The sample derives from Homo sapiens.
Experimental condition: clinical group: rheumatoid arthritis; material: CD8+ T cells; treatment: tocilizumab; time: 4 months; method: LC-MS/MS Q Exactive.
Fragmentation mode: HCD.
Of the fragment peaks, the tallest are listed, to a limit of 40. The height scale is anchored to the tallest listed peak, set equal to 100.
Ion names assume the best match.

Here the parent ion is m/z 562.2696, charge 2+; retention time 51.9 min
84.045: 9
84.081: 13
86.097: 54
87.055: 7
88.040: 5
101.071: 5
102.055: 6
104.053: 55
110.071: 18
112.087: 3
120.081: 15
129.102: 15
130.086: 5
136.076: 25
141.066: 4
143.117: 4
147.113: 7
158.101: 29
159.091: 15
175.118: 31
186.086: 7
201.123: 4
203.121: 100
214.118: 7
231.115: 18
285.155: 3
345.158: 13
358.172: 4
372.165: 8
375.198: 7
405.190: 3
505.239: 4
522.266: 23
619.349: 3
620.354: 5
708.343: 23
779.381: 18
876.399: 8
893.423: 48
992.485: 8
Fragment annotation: {"84.045": "E-H2O immonium", "87.055": "N immonium", "102.055": "E immonium", "104.053": "M immonium", "112.087": "R-NH3 immonium", "120.081": "F immonium", "159.091": "W immonium", "175.118": "y1", "186.086": "internal NA", "203.121": "a2", "214.118": "internal VN", "231.115": "b2", "285.155": "internal VNA", "345.158": "b3", "358.172": "y3-NH3", "372.165": "internal NAW", "375.198": "y3", "405.190": "internal AWF", "505.239": "y4-NH3", "522.266": "y4", "708.343": "y5", "779.381": "y6", "876.399": "y7-NH3", "893.423": "y7", "992.485": "y8"}
ID: MVNAWFAER (prob. 0.99)
Mods: none
Molecular formula: C51H74N14O13S
Theoretical neutral mass: 1122.5280 Da
Precursor mass error: -3.0 ppm
Explained intensity: 69%
Backbone bonds with an ion: 7 of 8
Source protein: cGMP-specific 3',5'-cyclic phosphodiesterase (PDE5A, O76074)
Measured neutral mass: 1122.525 Da